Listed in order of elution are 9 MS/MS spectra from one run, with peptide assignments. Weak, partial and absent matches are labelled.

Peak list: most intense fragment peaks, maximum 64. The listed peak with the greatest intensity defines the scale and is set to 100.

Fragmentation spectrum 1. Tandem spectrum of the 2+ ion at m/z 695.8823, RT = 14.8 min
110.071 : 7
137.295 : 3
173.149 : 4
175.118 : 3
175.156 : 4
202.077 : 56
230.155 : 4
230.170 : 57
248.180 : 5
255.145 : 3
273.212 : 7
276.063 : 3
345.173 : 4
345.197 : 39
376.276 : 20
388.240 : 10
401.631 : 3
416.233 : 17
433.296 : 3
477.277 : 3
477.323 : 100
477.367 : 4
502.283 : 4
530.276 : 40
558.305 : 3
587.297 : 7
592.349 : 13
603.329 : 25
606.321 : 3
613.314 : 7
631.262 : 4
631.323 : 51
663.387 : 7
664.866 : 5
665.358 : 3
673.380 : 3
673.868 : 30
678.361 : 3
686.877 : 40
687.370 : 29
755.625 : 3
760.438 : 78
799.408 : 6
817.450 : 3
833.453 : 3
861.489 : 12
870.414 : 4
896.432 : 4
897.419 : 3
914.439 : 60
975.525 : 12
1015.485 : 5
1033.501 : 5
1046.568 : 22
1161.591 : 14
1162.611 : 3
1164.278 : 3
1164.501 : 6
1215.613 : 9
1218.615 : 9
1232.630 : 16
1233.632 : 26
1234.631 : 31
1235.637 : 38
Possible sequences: {"[+229.1629]-DANTPADTK[+229.1629]": "98%"}
Matched peaks: [(230.170, "cleaved tag"), (345.197, "b1+"), (376.276, "y1+"), (388.240, "a2+"), (416.233, "b2+"), (477.323, "y2+"), (502.283, "a3+"), (530.276, "b3+"), (592.349, "y3+"), (603.329, "a4+"), (613.314, "b4-H2O+"), (631.323, "b4+"), (663.387, "y4+"), (686.877, "prec-H2O++"), (687.370, "prec-NH3++"), (760.438, "y5+"), (799.408, "b6+"), (861.489, "y6+"), (896.432, "b7-H2O+"), (897.419, "b7-NH3+"), (914.439, "b7+"), (975.525, "y7+"), (1015.485, "b8+"), (1046.568, "y8+")]

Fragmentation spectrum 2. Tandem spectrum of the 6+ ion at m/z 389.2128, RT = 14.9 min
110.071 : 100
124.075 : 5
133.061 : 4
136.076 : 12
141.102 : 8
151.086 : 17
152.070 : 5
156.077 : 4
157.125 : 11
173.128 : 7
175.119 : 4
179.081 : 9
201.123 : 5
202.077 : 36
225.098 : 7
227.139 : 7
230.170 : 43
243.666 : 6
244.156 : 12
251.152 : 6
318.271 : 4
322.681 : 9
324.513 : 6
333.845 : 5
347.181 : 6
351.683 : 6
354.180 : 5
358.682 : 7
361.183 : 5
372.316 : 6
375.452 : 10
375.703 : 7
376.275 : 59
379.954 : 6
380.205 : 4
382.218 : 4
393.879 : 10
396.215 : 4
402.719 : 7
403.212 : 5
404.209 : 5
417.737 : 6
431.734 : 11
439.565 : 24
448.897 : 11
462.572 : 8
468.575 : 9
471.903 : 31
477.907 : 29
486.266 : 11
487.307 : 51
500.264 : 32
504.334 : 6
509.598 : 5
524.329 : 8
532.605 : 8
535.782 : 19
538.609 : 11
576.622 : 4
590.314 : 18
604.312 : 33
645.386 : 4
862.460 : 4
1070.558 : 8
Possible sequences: unknown

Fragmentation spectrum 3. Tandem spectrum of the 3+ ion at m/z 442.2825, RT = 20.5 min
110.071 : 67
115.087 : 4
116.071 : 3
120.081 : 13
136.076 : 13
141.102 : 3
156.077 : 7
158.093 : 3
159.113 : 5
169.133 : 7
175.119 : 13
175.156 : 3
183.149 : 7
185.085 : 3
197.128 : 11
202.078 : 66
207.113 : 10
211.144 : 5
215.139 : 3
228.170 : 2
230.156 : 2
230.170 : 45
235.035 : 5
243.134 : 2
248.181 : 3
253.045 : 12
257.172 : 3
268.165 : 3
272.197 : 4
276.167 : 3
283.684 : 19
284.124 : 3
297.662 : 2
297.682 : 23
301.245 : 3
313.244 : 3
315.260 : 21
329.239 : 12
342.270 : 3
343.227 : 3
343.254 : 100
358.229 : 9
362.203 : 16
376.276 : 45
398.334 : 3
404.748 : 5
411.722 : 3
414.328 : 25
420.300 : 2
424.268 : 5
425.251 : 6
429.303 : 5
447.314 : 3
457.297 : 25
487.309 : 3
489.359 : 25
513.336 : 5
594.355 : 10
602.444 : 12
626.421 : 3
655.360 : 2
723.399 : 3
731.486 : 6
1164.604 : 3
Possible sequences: {"[+229.1629]-QVHEIIK[+229.1629]": "90%"}
Matched peaks: [(110.071, "H immonium"), (230.170, "cleaved tag"), (297.682, "b3++"), (358.229, "b1+"), (362.203, "b4++"), (376.276, "y1+"), (429.303, "a2+"), (457.297, "b2+"), (489.359, "y2+"), (594.355, "b3+"), (602.444, "y3+"), (723.399, "b4+"), (731.486, "y4+")]

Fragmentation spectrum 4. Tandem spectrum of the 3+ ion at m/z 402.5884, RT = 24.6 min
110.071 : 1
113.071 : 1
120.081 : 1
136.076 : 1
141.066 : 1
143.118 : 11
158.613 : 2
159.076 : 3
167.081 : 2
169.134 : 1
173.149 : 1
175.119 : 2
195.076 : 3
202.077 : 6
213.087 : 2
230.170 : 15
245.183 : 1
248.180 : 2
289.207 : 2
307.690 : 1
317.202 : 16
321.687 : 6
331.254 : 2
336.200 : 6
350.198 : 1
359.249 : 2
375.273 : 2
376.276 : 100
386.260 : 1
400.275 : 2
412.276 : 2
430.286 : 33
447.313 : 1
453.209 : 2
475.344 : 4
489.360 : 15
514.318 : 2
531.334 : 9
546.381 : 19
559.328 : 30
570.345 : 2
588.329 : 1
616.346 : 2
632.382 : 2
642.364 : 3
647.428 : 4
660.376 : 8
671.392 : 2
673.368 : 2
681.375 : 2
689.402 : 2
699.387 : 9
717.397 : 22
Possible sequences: {"[+229.1629]-SLETGIK[+229.1629]": "85%"}
Matched peaks: [(141.066, "internal-TG-H2O"), (159.076, "internal-TG"), (230.170, "cleaved tag"), (245.183, "y2++"), (289.207, "a1+"), (317.202, "b1+"), (359.249, "y1-NH3+"), (376.276, "y1+"), (412.276, "b2-H2O+"), (430.286, "b2+"), (489.360, "y2+"), (531.334, "a3+"), (546.381, "y3+"), (559.328, "b3+"), (632.382, "a4+"), (642.364, "b4-H2O+"), (647.428, "y4+"), (660.376, "b4+"), (689.402, "a5+"), (699.387, "b5-H2O+"), (717.397, "b5+")]

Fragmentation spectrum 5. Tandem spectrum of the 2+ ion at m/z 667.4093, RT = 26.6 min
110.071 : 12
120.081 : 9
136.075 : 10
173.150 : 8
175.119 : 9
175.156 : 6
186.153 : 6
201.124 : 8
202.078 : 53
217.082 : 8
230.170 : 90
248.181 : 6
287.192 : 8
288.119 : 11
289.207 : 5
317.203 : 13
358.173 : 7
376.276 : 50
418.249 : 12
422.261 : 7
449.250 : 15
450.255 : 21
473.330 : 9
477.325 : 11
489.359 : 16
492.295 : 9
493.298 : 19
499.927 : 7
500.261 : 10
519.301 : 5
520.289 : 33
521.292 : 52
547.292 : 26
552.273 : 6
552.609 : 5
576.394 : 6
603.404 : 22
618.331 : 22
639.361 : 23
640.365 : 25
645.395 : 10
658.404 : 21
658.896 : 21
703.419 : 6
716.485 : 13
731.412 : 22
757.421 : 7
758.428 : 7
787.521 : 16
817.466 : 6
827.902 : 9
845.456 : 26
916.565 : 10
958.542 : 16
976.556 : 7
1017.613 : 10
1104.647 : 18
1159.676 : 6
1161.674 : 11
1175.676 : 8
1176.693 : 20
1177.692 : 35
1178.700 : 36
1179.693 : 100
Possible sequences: {"[+229.1629]-STIENALK[+229.1629]": "25%", "[+229.1629]-STEINALK[+229.1629]": "10%"}
Matched peaks (best match): [(230.170, "cleaved tag"), (289.207, "a1+"), (317.203, "b1+"), (376.276, "y1+"), (418.249, "b2+"), (489.359, "y2+"), (658.404, "prec-H2O++"), (658.896, "prec-NH3++"), (817.466, "a6+"), (845.456, "b6+"), (916.565, "y6+"), (958.542, "b7+"), (1017.613, "y7+")]

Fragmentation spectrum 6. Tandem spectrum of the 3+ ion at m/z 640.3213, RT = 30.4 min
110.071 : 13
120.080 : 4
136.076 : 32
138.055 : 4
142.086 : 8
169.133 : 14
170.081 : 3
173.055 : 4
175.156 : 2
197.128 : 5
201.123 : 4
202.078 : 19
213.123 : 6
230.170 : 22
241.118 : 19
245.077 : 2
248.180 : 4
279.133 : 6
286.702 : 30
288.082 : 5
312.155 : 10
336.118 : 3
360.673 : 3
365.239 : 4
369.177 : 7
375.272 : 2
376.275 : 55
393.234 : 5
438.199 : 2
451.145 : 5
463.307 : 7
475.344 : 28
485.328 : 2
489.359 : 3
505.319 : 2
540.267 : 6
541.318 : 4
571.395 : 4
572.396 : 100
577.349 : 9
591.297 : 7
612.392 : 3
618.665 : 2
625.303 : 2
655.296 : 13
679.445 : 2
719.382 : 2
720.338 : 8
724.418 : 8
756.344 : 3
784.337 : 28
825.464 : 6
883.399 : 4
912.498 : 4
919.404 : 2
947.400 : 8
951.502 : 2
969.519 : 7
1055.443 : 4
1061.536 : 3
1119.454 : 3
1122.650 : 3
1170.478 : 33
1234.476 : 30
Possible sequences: {"[+229.1629]-YM[+15.9949]DEYGDDIPVK[+229.1629]": "99%"}
Matched peaks: [(136.076, "Y immonium"), (169.133, "internal-PV-CO"), (173.055, "internal-GD"), (197.128, "internal-PV"), (230.170, "cleaved tag"), (245.077, "internal-DE"), (286.702, "y3++"), (288.082, "internal-GDD"), (336.118, "internal-YGD"), (365.239, "a1+"), (376.275, "y1+"), (393.234, "b1+"), (451.145, "internal-YGDD"), (475.344, "y2+"), (540.267, "b2+"), (572.396, "y3+"), (591.297, "b3-CH4SO+"), (655.296, "b3+"), (720.338, "b4-CH4SO+"), (756.344, "a4+"), (784.337, "b4+"), (883.399, "b5-CH4SO+"), (919.404, "a5+"), (947.400, "b5+"), (1119.454, "b7+"), (1170.478, "b8-CH4SO+"), (1234.476, "b8+")]

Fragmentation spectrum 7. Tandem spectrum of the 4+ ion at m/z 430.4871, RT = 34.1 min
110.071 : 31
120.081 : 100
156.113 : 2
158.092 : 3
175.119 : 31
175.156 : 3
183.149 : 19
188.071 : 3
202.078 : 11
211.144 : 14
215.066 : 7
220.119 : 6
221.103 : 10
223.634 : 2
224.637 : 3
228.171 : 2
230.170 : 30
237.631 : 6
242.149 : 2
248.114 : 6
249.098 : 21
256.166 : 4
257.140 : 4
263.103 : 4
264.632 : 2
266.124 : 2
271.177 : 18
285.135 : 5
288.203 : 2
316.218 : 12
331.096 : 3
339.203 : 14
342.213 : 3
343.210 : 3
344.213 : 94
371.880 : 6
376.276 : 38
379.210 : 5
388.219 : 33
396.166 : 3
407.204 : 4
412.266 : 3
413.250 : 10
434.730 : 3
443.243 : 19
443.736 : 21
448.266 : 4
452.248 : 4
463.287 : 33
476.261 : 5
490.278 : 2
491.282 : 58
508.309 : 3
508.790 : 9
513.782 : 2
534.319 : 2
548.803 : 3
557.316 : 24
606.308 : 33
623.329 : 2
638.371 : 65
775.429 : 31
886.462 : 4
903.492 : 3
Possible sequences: {"[+229.1629]-NFDPLQHFDK[+229.1629]": "98%"}
Matched peaks: [(110.071, "H immonium"), (120.081, "F immonium"), (183.149, "internal-PL-CO"), (211.144, "internal-PL"), (230.170, "cleaved tag"), (242.149, "internal-LQ"), (257.140, "internal-HF-CO"), (263.103, "internal-FD"), (266.124, "internal-QH"), (285.135, "internal-HF"), (316.218, "a1+"), (339.203, "internal-PLQ"), (344.213, "b1+"), (371.880, "y7+++"), (376.276, "y1+"), (379.210, "y4-H2O++"), (388.219, "y4++"), (443.243, "y5-H2O++"), (443.736, "y5-NH3++"), (452.248, "y5++"), (463.287, "a2+"), (476.261, "internal-PLQH"), (491.282, "b2+"), (508.790, "y6++"), (548.803, "y7-NH3++"), (557.316, "y7++"), (606.308, "b3+"), (623.329, "internal-PLQHF"), (638.371, "y3+"), (775.429, "y4+"), (886.462, "y5-NH3+"), (903.492, "y5+")]

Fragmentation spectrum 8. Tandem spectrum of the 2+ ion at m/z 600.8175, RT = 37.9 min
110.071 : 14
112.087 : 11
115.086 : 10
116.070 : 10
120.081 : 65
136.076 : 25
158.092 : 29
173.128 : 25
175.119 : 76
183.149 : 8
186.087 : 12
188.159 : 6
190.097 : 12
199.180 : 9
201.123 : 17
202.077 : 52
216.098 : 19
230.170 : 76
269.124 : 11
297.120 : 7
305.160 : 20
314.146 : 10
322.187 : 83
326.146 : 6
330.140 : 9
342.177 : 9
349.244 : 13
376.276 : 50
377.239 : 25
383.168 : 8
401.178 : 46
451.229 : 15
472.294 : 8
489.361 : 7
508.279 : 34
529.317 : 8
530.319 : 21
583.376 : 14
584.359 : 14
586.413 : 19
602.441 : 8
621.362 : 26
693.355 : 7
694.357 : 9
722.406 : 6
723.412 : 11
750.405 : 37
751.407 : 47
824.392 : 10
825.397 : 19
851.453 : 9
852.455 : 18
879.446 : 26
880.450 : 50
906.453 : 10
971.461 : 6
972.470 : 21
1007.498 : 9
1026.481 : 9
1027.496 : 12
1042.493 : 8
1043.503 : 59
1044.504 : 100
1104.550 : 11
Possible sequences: {"[+229.1629]-FMLEEFR": "80%"}
Matched peaks: [(112.087, "R-NH3 immonium"), (120.081, "F immonium"), (158.092, "y1-NH3+"), (175.119, "y1+"), (230.170, "cleaved tag"), (305.160, "y2-NH3+"), (322.187, "y2+"), (349.244, "a1+"), (377.239, "b1+"), (451.229, "y3+"), (508.279, "b2+"), (621.362, "b3+"), (693.355, "y5+"), (722.406, "a4+"), (750.405, "b4+"), (824.392, "y6+"), (851.453, "a5+"), (879.446, "b5+")]

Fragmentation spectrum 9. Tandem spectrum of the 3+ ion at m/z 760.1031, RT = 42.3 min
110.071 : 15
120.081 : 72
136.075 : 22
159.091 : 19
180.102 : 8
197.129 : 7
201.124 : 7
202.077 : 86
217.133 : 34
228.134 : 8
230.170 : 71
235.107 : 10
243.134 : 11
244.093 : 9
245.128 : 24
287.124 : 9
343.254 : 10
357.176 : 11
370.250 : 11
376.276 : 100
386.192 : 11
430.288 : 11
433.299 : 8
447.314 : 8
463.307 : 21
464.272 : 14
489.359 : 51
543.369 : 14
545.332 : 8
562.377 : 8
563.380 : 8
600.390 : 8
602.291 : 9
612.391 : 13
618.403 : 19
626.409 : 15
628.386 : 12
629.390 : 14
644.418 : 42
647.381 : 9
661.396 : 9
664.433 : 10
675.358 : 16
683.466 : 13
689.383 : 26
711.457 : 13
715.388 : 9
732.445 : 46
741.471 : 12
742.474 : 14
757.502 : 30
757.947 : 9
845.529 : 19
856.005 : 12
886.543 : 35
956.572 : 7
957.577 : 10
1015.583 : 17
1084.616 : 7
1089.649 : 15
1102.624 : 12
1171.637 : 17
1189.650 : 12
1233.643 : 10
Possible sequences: {"[+229.1629]-ISITLEESSPFLNEIK[+229.1629]": "99%"}
Matched peaks: [(120.081, "F immonium"), (201.124, "internal-SI"), (217.133, "internal-PF-CO"), (228.134, "internal-LN"), (230.170, "cleaved tag"), (243.134, "internal-LE"), (244.093, "internal-NE"), (245.128, "internal-PF"), (343.254, "b1+"), (357.176, "internal-LNE"), (376.276, "y1+"), (430.288, "b2+"), (489.359, "y2+"), (543.369, "b3+"), (545.332, "y7++"), (600.390, "y3-H2O+"), (618.403, "y3+"), (626.409, "b4-H2O+"), (644.418, "b4+"), (732.445, "y4+"), (757.502, "b5+"), (845.529, "y5+"), (886.543, "b6+"), (1015.583, "b7+"), (1084.616, "b8-H2O+"), (1089.649, "y7+"), (1102.624, "b8+"), (1171.637, "b9-H2O+"), (1189.650, "b9+")]

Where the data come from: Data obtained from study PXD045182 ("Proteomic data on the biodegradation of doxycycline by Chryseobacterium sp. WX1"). Organism: Chryseobacterium sp. P567. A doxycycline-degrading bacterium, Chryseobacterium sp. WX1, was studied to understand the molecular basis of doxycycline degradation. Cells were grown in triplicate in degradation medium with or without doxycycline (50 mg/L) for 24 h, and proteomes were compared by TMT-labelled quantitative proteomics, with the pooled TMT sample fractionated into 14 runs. The sample: strain: WX1; material: cells; time: 24 h; medium: doxycycline degradation medium. Digest: trypsin. The spectra come from Orbitrap Exploris 480, and fragmentation was by HCD.